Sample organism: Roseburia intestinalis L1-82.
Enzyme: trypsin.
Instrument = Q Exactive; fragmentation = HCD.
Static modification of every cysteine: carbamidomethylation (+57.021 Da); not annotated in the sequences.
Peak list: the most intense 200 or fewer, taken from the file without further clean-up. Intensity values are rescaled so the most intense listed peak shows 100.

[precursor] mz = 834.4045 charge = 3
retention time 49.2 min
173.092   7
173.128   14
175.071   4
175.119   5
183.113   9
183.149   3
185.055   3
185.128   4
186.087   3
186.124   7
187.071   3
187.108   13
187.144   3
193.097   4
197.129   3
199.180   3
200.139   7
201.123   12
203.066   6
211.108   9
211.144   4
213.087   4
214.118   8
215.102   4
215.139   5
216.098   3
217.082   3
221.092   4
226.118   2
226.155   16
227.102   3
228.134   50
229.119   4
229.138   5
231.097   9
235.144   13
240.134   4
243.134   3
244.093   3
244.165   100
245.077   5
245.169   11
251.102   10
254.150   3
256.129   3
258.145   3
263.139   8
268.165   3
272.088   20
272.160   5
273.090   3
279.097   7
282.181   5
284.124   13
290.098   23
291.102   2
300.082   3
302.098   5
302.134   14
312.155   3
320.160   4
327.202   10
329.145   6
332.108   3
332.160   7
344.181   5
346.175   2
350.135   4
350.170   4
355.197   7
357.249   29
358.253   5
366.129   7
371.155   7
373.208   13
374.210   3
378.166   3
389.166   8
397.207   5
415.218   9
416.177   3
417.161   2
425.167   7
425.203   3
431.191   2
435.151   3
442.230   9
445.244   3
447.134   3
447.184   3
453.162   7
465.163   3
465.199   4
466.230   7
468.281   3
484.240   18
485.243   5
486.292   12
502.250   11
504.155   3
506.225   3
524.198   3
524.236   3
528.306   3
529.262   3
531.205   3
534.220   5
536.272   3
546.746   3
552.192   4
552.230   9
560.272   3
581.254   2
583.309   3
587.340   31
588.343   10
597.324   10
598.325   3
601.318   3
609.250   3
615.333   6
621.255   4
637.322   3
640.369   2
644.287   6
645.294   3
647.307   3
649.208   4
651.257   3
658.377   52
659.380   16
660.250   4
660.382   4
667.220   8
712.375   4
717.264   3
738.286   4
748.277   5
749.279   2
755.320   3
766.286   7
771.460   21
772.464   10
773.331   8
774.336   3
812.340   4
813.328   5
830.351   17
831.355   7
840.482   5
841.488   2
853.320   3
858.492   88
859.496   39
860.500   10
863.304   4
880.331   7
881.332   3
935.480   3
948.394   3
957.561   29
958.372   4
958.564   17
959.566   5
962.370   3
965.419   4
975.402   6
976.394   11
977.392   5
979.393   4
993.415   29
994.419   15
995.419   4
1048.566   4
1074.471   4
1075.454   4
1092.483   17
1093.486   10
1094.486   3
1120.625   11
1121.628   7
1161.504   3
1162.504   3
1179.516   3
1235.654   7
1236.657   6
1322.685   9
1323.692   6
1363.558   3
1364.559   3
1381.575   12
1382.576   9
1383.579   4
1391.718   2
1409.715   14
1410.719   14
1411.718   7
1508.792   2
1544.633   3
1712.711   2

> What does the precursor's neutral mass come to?
The value is 2500.192 Da, the product of (m/z − 1.00728) and 3.

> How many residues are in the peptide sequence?
23 residues long.

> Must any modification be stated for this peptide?
No.

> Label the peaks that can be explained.
173.09 = int(AT), 173.13 = int(SI-CO), 175.07 = int(SS), 183.11 = int(SI-H2O), 183.15 = int(LP-CO), 185.06 = int(DS-H2O), 185.13 = int(IA), 186.12 = int(NV-CO), 187.07 = int(EG), 187.11 = int(VS), 193.10 = int(GY-CO), 200.14 = a2, 201.12 = int(SI), 203.07 = int(DS), 211.11 = b2-NH3, 211.14 = int(LP), 213.09 = int(TE-H2O), 214.12 = int(NV), 215.10 = int(VD), 215.14 = int(EL-CO), 217.08 = int(DE-CO), 221.09 = int(GY), 226.16 = y2-H2O, 228.13 = b2, 229.14 = b2 iso1, 231.10 = int(TE), 235.14 = int(YV-CO), 243.13 = int(EL), 244.17 = y2, 245.08 = int(DE), 245.17 = y2 iso1, 251.10 = int(DY-CO), 254.15 = int(SIA-H2O), 263.14 = int(YV), 272.09 = int(SSD-H2O), 272.16 = int(SIA), 273.09 = int(SSD-H2O) iso1, 279.10 = int(DY), 284.12 = int(VDS-H2O), 290.10 = int(SSD), 291.10 = int(SSD) iso1, 302.10 = int(DEG), 302.13 = int(VDS), 320.16 = int(GYV), 327.20 = b3, 329.15 = int(NVD), 332.11 = int(SDE), 332.16 = int(YVS-H2O), 344.18 = int(TEL), 350.14 = int(EGY), 350.17 = int(YVS), 357.25 = y3, 358.25 = y3 iso1, 366.13 = int(SDY), 373.21 = int(SIAT), 374.21 = int(SIAT) iso1, 378.17 = int(DYV), 389.17 = int(VSSD), 415.22 = int(IATE), 416.18 = int(NVDS), 417.16 = int(VDSD), 425.20 = b4-NH3, 442.23 = b4, 447.13 = int(DSDE), 453.16 = int(SSDY), 465.16 = int(DEGY), 465.20 = int(SDYV), 468.28 = y4-H2O, 486.29 = y4, 529.26 = b5, 587.34 = y5, 588.34 = y5 iso1, 640.37 = y6-H2O, 644.29 = b6, 645.29 = b6 iso1, 658.38 = y6, 659.38 = y6 iso1, 660.38 = y6 iso2, 755.32 = b7-H2O, 771.46 = y7, 772.46 = y7 iso1, 773.33 = b7, 774.34 = b7 iso1, 812.34 = b8-H2O, 813.33 = b8-NH3, 830.35 = b8, 831.36 = b8 iso1, 840.48 = y8-H2O, 841.49 = y8-H2O iso1, 858.49 = y8, 859.50 = y8 iso1, 860.50 = y8 iso2, 957.56 = y9, 958.56 = y9 iso1, 959.57 = y9 iso2, 965.42 = a9, 975.40 = b9-H2O, 976.39 = b9-NH3, 977.39 = b9-NH3 iso1, 993.42 = b9, 994.42 = b9 iso1, 995.42 = b9 iso2, 1074.47 = b10-H2O, 1075.45 = b10-NH3, 1092.48 = b10, 1093.49 = b10 iso1, 1094.49 = b10 iso2, 1120.63 = y10, 1121.63 = y10 iso1, 1161.50 = b11-H2O, 1162.50 = b11-H2O iso1, 1179.52 = b11, 1235.65 = y11, 1236.66 = y11 iso1, 1322.69 = y12, 1323.69 = y12 iso1, 1363.56 = b13-H2O, 1364.56 = b13-NH3, 1381.58 = b13, 1382.58 = b13 iso1, 1383.58 = b13 iso2, 1409.72 = y13, 1410.72 = y13 iso1, 1411.72 = y13 iso2, 1508.79 = y14, 1544.63 = b14

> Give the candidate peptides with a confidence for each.
INVDSDEGYVSSDYVSIATELPK
Match probability: 0.99

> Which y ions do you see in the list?
y2, y3, y4, y5, y6, y7, y8, y9, y10, y11, y12, y13 and y14.